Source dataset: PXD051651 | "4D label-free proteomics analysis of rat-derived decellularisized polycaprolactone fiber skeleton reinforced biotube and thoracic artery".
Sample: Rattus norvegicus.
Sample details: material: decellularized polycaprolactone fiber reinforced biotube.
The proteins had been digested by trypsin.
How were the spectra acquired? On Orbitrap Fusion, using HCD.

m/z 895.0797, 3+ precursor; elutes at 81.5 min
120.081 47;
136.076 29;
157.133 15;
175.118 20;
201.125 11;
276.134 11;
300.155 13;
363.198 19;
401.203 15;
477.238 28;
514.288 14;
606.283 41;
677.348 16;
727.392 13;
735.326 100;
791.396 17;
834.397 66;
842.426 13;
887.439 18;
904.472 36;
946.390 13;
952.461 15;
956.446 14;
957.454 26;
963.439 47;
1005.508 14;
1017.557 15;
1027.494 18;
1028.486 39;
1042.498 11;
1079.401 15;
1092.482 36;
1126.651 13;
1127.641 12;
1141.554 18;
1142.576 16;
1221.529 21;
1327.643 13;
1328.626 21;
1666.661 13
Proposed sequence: ALDTLYNIISNDEEEEVEENSTR 99%
Mods: none
Chemical formula: C111H175N29O48
Share of listed intensity explained: 63%
Bonds covered: 16 of 22
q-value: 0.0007
Measured neutral mass: 2682.217 Da
Order taken from the database: A1-D3, S10-E13, S21-T22
Assignments: imm(Y) = 136.076 | a2+ = 157.133 | y1+ = 175.118 | internal-IS = 201.125 | b3+ = 300.155 | y3+ = 363.198 | b4+ = 401.203 | y4+ = 477.238 | b5+ = 514.288 | y5+ = 606.283 | b6+ = 677.348 | y6+ = 735.326 | b7+ = 791.396 | y7+ = 834.397 | b8-NH3+ = 887.439 | b8+ = 904.472 | y8+ = 963.439 | b9+ = 1017.557 | y9+ = 1092.482 | y10+ = 1221.529 | y14+ = 1666.661